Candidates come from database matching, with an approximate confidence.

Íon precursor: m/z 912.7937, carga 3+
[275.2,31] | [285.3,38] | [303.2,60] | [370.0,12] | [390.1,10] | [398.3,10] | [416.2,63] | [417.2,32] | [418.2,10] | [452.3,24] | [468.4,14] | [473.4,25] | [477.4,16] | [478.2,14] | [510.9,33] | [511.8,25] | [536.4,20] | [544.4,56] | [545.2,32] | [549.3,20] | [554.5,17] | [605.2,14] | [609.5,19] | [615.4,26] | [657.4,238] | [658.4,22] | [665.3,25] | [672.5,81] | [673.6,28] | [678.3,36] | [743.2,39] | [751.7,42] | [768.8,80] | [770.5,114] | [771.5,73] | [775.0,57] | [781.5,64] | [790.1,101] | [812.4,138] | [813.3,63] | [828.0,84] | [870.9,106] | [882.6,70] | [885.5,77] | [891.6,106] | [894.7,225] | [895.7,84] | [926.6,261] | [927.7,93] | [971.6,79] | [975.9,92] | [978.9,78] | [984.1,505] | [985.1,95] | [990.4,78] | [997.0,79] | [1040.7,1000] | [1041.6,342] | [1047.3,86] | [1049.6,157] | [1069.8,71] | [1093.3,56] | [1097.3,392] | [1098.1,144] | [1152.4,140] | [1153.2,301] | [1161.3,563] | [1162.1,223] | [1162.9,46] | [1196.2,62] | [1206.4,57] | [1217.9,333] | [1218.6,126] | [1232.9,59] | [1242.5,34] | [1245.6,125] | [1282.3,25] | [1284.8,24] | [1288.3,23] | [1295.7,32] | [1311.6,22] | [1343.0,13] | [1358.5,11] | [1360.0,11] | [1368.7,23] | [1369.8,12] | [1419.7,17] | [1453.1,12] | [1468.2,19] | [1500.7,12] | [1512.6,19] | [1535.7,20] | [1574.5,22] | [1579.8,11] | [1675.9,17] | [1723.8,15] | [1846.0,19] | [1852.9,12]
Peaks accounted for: 672.5 = y6, 1049.6 = y9, 926.6 = y16^2, 984.1 = y17^2, 1040.7 = y18^2, 1097.3 = y19^2, 1161.3 = y20^2, 1217.9 = y21^2, 812.4 = y21^3, 303.2 = b2, 416.2 = b3, 544.4 = b4, 657.4 = b5, 770.5 = b6, 885.5 = b7, 975.9 = b16^2, 1245.6 = b21^2, 1295.7 = b22^2, 1282.3 = y22-18^2, 285.3 = b2-18, 275.2 = a2, 1152.4 = y20-18^2 or y20-17^2, 658.4 = b5 isotope, 673.6 = y6 isotope, 771.5 = b6 isotope
Match: [Acetyl]-LFIQIIDPADEDKFDFDPLDVTK
How sure: 80%

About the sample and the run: Taxonomy: Arabidopsis thaliana. The peptides result from digestion with trypsin. Which instrument? LTQ Orbitrap Velos. Expect fragment mass errors of up to 0.5 m/z.